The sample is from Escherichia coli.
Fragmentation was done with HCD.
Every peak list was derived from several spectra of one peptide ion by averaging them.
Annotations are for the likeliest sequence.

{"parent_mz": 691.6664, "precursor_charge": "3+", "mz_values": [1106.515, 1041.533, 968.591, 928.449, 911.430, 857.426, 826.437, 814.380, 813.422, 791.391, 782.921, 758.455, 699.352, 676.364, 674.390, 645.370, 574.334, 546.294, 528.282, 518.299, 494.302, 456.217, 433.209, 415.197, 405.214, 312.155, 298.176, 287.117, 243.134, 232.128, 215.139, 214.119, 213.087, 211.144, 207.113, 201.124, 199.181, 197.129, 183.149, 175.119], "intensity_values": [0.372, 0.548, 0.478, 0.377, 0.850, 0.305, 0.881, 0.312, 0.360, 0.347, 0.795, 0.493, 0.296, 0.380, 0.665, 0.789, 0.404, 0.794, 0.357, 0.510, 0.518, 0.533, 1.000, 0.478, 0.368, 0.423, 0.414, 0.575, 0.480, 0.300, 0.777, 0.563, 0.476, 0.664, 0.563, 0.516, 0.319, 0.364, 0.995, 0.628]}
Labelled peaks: y2 +HM at 287.12; y6 at 699.35; y7 +D at 814.38; y8 +P at 911.43; y8++ at 456.22; b2 +EI at 243.13; a2 at 215.14
What it could be: {"EIVNEIATEYPDVELAHM": "probable"}
PTMs: none | Elemental formula: C91H141N21O32S | Matched intensity: 18% | Cleavages seen: 5 of 17 | From protein: 3-isopropylmalate dehydrogenase (leuB, P30125) | Position in protein: 207-224